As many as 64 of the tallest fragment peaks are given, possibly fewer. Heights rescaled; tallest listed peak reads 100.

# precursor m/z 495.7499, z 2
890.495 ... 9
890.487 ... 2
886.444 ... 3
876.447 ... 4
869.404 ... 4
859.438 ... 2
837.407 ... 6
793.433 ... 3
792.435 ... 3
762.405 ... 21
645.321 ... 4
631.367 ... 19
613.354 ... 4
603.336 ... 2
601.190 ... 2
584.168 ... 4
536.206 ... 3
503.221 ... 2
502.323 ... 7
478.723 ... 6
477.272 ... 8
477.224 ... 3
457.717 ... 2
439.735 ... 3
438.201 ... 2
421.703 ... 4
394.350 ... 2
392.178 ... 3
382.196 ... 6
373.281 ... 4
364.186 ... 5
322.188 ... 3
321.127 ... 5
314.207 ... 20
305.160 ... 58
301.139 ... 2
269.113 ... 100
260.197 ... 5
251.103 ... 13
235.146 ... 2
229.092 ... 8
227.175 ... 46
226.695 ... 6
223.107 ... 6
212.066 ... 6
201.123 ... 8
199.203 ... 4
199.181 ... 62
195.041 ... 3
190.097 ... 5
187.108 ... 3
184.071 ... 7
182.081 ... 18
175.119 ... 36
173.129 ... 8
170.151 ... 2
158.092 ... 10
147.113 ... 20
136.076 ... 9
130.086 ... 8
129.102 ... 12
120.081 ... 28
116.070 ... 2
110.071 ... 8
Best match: NNMEELIK
Match probability: 0.99
Lower-ranked matches: -
Modified residues: none
Chemical formula: C41H71N11O15S
Monoisotopic mass: 989.4852 Da
Error: +0.1 ppm
Intensity explained: 18%
Observed mass: 989.485 Da
Peptide ends: one end was not made by the enzyme
Fragment annotation:
147.11  y(1) +K
260.20  y(2) +I
373.28  y(3) +L
502.32  y(4) +E
631.37  y(5) +E
762.41  y(6) +M
876.45  y(7) +N
229.09  b(2) +NN
129.10  y(1)-18
130.09  y(1)-17
613.35  y(5)-18
212.07  b(2)-17
601.19  b(5)-17

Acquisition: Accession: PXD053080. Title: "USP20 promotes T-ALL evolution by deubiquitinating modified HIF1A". Source species: Homo sapiens. Conditions of this sample: material: cell lysate immunoprecipitate; genotype: USP20-Flag overexpression; treatment: anti-Flag (USP20-Flag) pull-down. Digestion of the proteins employed trypsin. The data come from Orbitrap Exploris 480. The software merged each recognised isotope cluster into one peak at charge 1.